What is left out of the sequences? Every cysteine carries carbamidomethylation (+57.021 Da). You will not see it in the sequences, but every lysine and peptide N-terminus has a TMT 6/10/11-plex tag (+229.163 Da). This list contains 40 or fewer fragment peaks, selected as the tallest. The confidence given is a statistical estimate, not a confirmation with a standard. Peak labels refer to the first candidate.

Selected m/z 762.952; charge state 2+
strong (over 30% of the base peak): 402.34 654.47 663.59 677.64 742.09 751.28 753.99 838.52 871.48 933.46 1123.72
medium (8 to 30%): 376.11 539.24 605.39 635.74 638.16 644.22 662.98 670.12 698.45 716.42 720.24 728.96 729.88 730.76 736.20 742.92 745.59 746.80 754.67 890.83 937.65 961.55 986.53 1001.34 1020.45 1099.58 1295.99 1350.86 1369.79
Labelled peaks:
y3	402.34
b4	654.47
precursor-H2O++	753.99
b6	838.52
y8	871.48
b7	937.65
y9	986.53
y10	1099.58
b9	1123.72
b11	1350.86
Candidate: PVIDALVADQVR
Assignment confidence: near certain
Alternative assignments: none
Modifications: only the fixed ones; Calculated mass: 1523.8874 Da; Intensity explained: 37%; Bonds covered: 7 of 11; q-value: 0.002; Protein match: Ubiquitin carboxyl-terminal hydrolase (PAPYR_1469, A0ABQ8UTS0); Position in protein: 445-456; Protein's organism: Paratrimastix pyriformis; Order taken from the database: P1-V2, A5-L6, A8-D9, Q10-V11

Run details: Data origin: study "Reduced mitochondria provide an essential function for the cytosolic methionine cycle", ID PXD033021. The sample comes from Paratrimastix pyriformis. Sample conditions: material: cells; tmt channels: differential centrifugation subcellular fractions (LOPIT). Digested with trypsin. MS/MS on Orbitrap Fusion, fragmentation by CID. Fragment masses are of low resolution, good to about 0.5 m/z.